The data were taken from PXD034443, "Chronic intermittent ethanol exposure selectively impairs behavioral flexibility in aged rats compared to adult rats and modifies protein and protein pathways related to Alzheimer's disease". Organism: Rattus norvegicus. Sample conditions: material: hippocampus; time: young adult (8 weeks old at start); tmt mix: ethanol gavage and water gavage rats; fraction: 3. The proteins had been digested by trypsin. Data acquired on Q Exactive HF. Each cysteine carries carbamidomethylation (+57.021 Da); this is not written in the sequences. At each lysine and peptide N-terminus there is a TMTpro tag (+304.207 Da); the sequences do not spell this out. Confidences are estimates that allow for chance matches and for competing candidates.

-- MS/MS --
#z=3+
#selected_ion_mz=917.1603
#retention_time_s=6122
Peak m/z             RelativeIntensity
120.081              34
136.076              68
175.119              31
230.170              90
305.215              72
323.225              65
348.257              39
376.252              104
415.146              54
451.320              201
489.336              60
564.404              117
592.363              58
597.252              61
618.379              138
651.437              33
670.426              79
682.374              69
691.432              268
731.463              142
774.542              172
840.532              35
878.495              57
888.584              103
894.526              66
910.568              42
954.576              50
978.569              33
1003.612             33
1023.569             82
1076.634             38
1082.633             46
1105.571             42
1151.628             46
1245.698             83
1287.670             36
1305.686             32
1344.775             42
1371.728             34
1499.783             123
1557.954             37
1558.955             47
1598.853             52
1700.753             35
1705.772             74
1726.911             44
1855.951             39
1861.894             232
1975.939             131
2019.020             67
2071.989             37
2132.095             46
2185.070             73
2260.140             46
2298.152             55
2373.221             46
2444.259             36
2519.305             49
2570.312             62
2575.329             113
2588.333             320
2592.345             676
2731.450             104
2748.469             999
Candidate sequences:
1. AIEIYEQVGANTMDNPLLK and a sodium ion in place of a proton (+21.982 Da), position not fixed by the fragments | strong, 90%
Source protein: Beta-soluble NSF attachment protein (Napb, P85969) | Protein positions: 180-198 | Protein's organism: Rattus norvegicus
Annotation:
451.32  y1
564.40  y2
774.54  y4
888.58  y5
1371.73  y9
1499.78  y11
1598.85  y12
1726.91  y13
1855.95  y14
2019.02  y15
2132.10  y16
376.25  b1
489.34  b2
618.38  b3
731.46  b4
894.53  b5
1023.57  b6
1151.63  b7
1861.89  b14
1975.94  b15
348.26  a1
136.08  imm. Y
305.22  tag ion